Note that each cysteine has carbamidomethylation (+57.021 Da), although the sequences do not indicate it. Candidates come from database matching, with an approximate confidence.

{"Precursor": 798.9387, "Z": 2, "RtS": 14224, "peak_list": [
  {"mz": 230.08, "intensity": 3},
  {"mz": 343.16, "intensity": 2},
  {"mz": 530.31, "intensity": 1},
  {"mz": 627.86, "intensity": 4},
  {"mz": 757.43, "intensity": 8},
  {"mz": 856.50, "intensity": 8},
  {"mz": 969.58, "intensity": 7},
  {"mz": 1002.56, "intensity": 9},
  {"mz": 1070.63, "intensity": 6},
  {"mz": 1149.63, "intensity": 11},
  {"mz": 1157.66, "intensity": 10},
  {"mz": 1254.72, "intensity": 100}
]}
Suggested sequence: NDIPSTLVNIQNLR
Confidence: 99%
Lower-ranked matches: none found
PTMs: none
Matched intensity: 88%
Bond coverage: 8 of 13
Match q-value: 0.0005
Protein match: Leucine-rich repeat-containing N-terminal plant-type domain-containing protein (PHYPA_005116, A0A2K1KWH1)
Position in protein: 149-162
Assignments:
230.08,b(2)+
343.16,b(3)+
530.31,y(4)+
627.86,y(11)++
757.43,y(6)+
856.50,y(7)+
969.58,y(8)+
1070.63,y(9)+
1157.66,y(10)+
1254.72,y(11)+

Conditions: The sample is from Physcomitrium patens. Digestion of the proteins employed trypsin. The peptides were measured on LTQ Orbitrap Velos.